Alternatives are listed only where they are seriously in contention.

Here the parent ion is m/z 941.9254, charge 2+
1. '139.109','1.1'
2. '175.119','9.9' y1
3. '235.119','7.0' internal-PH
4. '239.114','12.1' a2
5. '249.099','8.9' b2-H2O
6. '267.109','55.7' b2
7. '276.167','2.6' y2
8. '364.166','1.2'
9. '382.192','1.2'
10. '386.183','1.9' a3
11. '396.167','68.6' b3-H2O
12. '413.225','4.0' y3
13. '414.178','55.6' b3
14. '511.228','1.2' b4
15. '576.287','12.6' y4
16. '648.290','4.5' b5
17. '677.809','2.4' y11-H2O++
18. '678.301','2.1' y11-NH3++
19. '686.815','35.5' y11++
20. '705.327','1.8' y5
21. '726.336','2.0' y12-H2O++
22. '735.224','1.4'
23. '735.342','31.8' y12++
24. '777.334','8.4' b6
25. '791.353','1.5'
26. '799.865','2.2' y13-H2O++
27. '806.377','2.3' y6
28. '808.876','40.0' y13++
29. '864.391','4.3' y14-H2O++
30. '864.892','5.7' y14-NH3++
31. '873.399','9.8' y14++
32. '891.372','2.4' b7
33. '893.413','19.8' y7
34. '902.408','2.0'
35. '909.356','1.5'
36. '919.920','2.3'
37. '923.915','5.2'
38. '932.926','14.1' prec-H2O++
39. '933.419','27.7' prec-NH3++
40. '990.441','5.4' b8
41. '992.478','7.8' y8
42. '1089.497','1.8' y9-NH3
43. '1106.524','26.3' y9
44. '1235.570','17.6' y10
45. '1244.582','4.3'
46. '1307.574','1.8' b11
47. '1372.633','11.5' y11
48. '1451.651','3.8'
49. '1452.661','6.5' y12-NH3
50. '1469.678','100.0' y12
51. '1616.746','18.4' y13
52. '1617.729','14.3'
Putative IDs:
- HEFPHENVSTEYHTR (prob. 0.99)
Theoretical neutral mass: 1881.8394 Da
Mass error: -1.7 ppm
Bond coverage: 14 of 14
Precursor neutral mass: 1881.836 Da
Stretches of unproven order: none

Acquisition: Source organism: Methylocystis hydrogenophila. Conditions of this sample: strain: SC2; material: cells. The proteins were cleaved with trypsin. The experiment used Q Exactive as its mass spectrometer.